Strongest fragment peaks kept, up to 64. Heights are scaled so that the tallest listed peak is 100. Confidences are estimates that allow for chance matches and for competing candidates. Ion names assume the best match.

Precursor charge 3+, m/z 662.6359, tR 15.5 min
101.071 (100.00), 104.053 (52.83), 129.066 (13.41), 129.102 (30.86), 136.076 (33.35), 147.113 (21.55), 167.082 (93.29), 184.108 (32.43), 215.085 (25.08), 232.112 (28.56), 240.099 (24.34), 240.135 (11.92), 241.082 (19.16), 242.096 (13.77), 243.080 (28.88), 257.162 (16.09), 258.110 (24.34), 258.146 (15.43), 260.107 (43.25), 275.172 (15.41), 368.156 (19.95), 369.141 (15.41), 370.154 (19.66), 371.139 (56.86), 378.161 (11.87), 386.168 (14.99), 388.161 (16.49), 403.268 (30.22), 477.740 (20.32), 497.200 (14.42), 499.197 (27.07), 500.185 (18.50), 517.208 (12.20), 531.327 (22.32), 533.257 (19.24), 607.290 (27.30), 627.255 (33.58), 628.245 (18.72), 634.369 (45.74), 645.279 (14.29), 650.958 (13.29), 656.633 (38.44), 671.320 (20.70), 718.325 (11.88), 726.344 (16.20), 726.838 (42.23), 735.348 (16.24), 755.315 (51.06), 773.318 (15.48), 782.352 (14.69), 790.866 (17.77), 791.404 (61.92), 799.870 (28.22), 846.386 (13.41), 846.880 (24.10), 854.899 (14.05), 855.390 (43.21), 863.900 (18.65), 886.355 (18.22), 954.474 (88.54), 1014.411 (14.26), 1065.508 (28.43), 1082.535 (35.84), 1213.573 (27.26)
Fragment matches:
a1: 101.071
imm. M: 104.053
y1-18: 129.102
imm. Y: 136.076
y1: 147.113
a2: 232.112
int QE-18: 240.099
b2-18: 242.096
b2-17: 243.080
y2-18: 257.162
int QE: 258.110
y2-17: 258.146
b2: 260.107
y2: 275.172
int QEQ-18: 368.156
b3-18: 370.154
b3-17: 371.139
int QEQ: 386.168
y3: 403.268
y7(2+): 477.740
b4-18: 499.197
b4-17: 500.185
b4: 517.208
y4: 531.327
y8-17(2+): 533.257
y9(2+): 607.290
b5-18: 627.255
b5-17: 628.245
precursor-18(3+): 656.633
y10(2+): 671.320
y11-18(2+): 726.344
y11-17(2+): 726.838
y11(2+): 735.348
b6-18: 755.315
y12-18(2+): 790.866
y6: 791.404
y12(2+): 799.870
y13-18(2+): 854.899
y13-17(2+): 855.390
y13(2+): 863.900
b7-18: 886.355
y7: 954.474
b8-18: 1014.411
y8-17: 1065.508
y8: 1082.535
y9: 1213.573
Best match: QMQEQQMQYEMQKQK
Conf.: confident, 99%
Other candidates: nothing close
PTMs: none; Calculated monoisotopic mass: 1984.8805 Da; Explained intensity: 77%; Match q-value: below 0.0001; Protein match: DNA-binding protein MMP0157 (MMP0157, Q6M0W1); Location: 32-46; Residues the ladder does not order: Q1-M2, E10-M11

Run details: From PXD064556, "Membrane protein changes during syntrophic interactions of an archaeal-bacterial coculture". The study covers Nitratidesulfovibrio vulgaris str. Hildenborough and Methanococcus maripaludis S2. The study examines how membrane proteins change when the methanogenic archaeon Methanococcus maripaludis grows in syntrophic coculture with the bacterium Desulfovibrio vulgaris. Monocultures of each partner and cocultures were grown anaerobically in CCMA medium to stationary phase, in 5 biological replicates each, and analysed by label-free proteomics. The sample: treatment: monoculture; material: whole cells; medium: CCMA medium, anaerobic, 37 °C; time: stationary phase. Enzyme used for proteolysis: trypsin. Instrument: Orbitrap Exploris 480 (fragmentation by HCD).